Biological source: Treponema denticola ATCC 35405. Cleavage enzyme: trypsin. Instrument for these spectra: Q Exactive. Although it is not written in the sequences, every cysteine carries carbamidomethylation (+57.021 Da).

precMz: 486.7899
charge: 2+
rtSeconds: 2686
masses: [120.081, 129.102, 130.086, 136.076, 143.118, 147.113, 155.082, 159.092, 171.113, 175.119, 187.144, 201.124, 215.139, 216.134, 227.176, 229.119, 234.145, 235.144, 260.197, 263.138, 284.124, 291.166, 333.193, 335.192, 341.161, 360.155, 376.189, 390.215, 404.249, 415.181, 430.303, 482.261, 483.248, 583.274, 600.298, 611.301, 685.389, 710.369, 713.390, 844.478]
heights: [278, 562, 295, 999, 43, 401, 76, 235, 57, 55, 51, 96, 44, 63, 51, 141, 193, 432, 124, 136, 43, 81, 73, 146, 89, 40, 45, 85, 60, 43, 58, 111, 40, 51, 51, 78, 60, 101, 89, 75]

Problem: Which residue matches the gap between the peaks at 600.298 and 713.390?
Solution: With a residue mass of 113.084, leucine or isoleucine (L/I) matches the gap of 113.092.

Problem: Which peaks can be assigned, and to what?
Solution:
y1	147.11
y2	260.20
y4	430.30
y8	844.48
b6	600.30
b7	713.39
y1-H2O	129.10
y1-NH3	130.09
b3-NH3	284.12
b5-H2O^2	263.14
b6-NH3	583.27
a7	685.39
internal GDLE	415.18

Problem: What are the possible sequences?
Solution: KGDLEGILK
Est. probability: 0.99